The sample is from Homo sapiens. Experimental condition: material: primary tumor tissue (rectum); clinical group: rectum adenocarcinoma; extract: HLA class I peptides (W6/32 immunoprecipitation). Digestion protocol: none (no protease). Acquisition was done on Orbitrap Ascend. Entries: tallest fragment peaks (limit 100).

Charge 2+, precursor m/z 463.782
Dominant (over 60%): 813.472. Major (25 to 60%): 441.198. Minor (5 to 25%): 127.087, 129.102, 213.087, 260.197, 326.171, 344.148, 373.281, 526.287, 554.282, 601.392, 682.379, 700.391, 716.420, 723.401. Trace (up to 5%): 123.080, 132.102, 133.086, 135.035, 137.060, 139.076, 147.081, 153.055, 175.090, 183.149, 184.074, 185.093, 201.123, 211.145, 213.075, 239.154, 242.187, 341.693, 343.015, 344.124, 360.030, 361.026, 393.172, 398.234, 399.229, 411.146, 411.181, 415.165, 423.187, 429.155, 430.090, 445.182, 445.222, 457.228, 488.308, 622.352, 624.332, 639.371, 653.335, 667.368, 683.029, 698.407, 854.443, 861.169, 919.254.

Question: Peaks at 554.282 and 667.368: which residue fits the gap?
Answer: The gap amounts to 113.086; the matching residue is leucine or isoleucine (L/I) at residue mass 113.084.

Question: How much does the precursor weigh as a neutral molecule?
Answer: Take the m/z, subtract 1.00728, multiply what remains by 2, and you get 925.549 Da.

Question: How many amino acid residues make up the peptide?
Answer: The peptide is 8 residues long.

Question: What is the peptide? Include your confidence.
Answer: IPDIDLKL (high, 99%)

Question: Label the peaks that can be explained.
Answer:
mz,ion
132.102,y1
183.149,a2
185.093,internal PD-28
211.145,b2
213.087,internal PD
242.187,y2-18
260.197,y2
326.171,b3
344.148,internal DID
373.281,y3
398.234,b7^2+
441.198,internal PDID
457.228,internal DIDL
488.308,y4
526.287,a5
554.282,b5
601.392,y5
639.371,a6
667.368,b6
682.379,internal PDIDLK
698.407,y6-18
716.420,y6
813.472,y7

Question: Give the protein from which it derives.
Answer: SWI/SNF complex subunit SMARCC1 (SMARCC1, Q92922), residues 173 to 180.